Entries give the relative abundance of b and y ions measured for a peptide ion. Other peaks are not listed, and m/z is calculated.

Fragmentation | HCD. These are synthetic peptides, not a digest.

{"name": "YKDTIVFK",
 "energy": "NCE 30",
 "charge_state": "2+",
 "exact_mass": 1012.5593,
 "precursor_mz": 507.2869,
 "Mz": [147.113,292.166,294.181,393.250,407.193,425.755,506.334,508.240,607.381,621.324,720.393,722.408,850.503,867.461],
 "I": [400,190,340,120,70,390,30,30,150,70,90,999,200,50],
 "label": ["y1","b2","y2","y3","b3","y7^2","y4","b4","y5","b5","b6","y6","y7","b7"]}

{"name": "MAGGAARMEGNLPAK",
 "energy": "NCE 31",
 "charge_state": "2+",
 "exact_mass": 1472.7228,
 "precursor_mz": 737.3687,
 "Mz": [147.113,203.085,218.150,260.106,315.203,317.128,388.165,428.287,523.729,580.271,599.351,615.303,628.797,636.330,664.316,671.848,859.434,875.386,932.408,1046.451,1086.572,1159.535,1271.652,1327.625,1342.690],
 "I": [230,60,120,20,999,20,20,80,100,60,50,30,30,80,10,90,30,100,30,370,20,799,50,90,20],
 "label": ["y1","b2","y2","b3","y3","b4","b5","y4","b11^2","b12^2","y6","b7","b13^2","y13^2","b14^2","y14^2","y8","b9","b10","b11","y10","b12","y13","b14","y14"]}

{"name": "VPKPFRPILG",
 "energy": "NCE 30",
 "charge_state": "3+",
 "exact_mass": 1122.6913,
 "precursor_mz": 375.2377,
 "Mz": [189.123,197.128,325.223,363.227,399.260,400.245,411.753,464.292,468.295,512.819,555.361,702.430,725.446,799.482,927.577],
 "I": [70,50,30,40,20,70,50,70,290,40,10,40,40,999,20],
 "label": ["y2","b2","b3","b6^2","y4","y7^2","b7^2","y8^2","b8^2","y9^2","y5","y6","b6","y7","y8"]}

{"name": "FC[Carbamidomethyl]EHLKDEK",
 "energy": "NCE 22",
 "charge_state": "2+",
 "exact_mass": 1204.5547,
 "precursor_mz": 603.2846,
 "Mz": [147.113,276.155,308.106,391.182,437.149,449.735,519.277,529.750,574.208,632.361,687.292,769.420,815.387,898.463,930.414,1059.456],
 "I": [90,989,130,110,60,20,110,180,70,90,110,140,110,180,999,150],
 "label": ["y1","y2","b2","y3","b3","y7^2","y4","y8^2","b4","y5","b5","y6","b6","y7","b7","b8"]}

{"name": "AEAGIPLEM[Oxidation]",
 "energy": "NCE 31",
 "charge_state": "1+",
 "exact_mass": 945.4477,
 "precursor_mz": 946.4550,
 "Mz": [166.053,201.087,272.124,295.096,329.146,408.180,442.230,505.233,539.282,781.409],
 "I": [80,30,30,130,120,50,20,999,40,20],
 "label": ["y1","b2","b3","y2","b4","y3","b5","y4","b6","b8"]}

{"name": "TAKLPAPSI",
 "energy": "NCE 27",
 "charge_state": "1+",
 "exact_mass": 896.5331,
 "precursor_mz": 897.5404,
 "Mz": [301.187,316.187,387.224,414.271,484.277,511.324,582.361,597.361,679.414,725.456,766.446],
 "I": [140,719,60,490,999,60,440,210,30,100,30],
 "label": ["b3","y3","y4","b4","y5","b5","b6","y6","b7","y7","b8"]}

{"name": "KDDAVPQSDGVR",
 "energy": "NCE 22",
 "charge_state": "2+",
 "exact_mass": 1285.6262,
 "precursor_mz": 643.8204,
 "Mz": [175.119,244.129,331.209,359.156,379.693,430.193,529.262,533.268,626.314,661.326,754.373,758.379,857.448,928.485,956.432,1043.512,1112.522,1158.539],
 "I": [30,130,280,130,10,70,879,20,20,10,10,999,60,70,120,70,20,140],
 "label": ["y1","b2","y3","b3","y7^2","b4","b5","y5","b6","y6","b7","y7","y8","y9","b9","y10","b11","y11"]}

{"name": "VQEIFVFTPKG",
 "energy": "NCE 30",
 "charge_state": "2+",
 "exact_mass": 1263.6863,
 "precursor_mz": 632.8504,
 "Mz": [204.134,228.134,301.187,357.177,402.235,470.261,549.303,617.329,648.372,795.440,908.524,1037.567,1165.625],
 "I": [80,879,549,500,270,60,210,40,220,539,310,999,50],
 "label": ["y2","b2","y3","b3","y4","b4","y5","b5","y6","y7","y8","y9","y10"]}

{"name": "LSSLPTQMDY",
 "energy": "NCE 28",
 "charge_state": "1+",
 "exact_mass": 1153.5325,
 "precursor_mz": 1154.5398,
 "Mz": [201.123,288.155,297.108,401.239,428.149,556.207,657.255,727.398,754.308,858.439,867.392,954.424,973.466],
 "I": [10,30,20,20,20,90,20,40,999,30,70,10,30],
 "label": ["b2","b3","y2","b4","y3","y4","y5","b7","y6","b8","y7","y8","b9"]}

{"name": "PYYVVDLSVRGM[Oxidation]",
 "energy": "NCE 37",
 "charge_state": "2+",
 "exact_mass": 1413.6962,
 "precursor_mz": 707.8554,
 "Mz": [166.053,261.123,379.176,424.187,478.244,496.266,523.255,565.276,678.360,737.350,793.387,892.456,991.524,1154.587,1317.651],
 "I": [40,999,30,579,30,30,110,110,190,10,210,270,140,110,30],
 "label": ["y1","b2","y3","b3","y4","y9^2","b4","y5","y6","b6","y7","y8","y9","y10","y11"]}

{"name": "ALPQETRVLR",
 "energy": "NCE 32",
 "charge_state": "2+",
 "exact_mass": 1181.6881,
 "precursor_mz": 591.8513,
 "Mz": [175.119,185.128,288.203,322.714,387.271,499.791,556.333,644.420,773.463,796.431,895.500,998.574,1008.584],
 "I": [220,60,20,80,20,999,70,30,10,20,20,80,90],
 "label": ["y1","b2","y2","y5^2","y3","y8^2","y9^2","y5","y6","b7","b8","y8","b9"]}

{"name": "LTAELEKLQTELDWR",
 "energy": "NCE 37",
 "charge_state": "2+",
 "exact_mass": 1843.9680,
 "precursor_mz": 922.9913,
 "Mz": [175.119,215.139,286.176,361.198,415.219,476.225,528.303,589.309,594.822,657.345,718.352,819.400,898.524,947.458,1060.542,1188.637,1317.680,1430.764,1559.806,1630.844],
 "I": [150,100,40,999,160,20,20,60,20,30,40,140,40,170,330,220,180,90,30,30],
 "label": ["y1","b2","b3","y2","b4","y3","b5","y4","y9^2","b6","y5","y6","b8","y7","y8","y9","y10","y11","y12","y13"]}

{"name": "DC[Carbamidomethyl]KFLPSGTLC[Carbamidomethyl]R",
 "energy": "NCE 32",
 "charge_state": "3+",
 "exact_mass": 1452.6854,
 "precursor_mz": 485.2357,
 "Mz": [175.119,224.620,275.144,276.065,332.660,335.150,381.186,395.697,404.160,448.234,549.281,551.228,589.821,606.303,664.312,693.335,790.388,903.472,905.419],
 "I": [210,40,30,250,10,310,20,450,190,440,310,559,20,729,410,999,420,20,10],
 "label": ["y1","y3^2","y4^2","b2","b5^2","y2","b6^2","y7^2","b3","y3","y4","b4","y10^2","y5","b5","y6","y7","y8","b8"]}

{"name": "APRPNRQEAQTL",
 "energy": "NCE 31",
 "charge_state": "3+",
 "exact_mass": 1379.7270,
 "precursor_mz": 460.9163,
 "Mz": [132.102,169.097,233.150,325.198,346.701,410.730,475.252,510.770,574.800,625.323],
 "I": [210,20,160,30,40,30,410,559,999,270],
 "label": ["y1","b2","y2","b3","b6^2","b7^2","b8^2","b9^2","b10^2","b11^2"]}